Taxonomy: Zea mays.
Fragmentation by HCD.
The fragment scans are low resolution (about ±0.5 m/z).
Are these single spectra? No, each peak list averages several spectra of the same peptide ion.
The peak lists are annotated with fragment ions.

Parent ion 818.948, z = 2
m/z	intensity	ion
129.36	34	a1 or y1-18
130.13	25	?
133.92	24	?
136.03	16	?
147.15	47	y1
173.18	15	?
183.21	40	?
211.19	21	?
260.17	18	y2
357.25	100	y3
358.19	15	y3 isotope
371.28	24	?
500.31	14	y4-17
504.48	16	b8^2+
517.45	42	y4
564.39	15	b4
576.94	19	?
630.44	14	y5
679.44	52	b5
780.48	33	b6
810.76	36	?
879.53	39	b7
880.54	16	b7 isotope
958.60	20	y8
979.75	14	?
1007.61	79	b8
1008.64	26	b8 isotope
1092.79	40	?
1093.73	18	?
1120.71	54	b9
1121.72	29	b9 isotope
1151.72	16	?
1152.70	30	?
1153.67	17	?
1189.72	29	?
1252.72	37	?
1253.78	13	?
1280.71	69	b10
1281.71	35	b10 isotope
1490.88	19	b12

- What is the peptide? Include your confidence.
  RFFLDTVQIC[Carbamidomethyl]PLK
Posterior probability: 0.99

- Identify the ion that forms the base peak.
  At m/z 357.25: y3, corresponding to the last 3 residues (PLK), charge 1+.

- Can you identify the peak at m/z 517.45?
  The identity of the m/z 517.45 peak is y4: the last 4 residues (CPLK), charge 1+.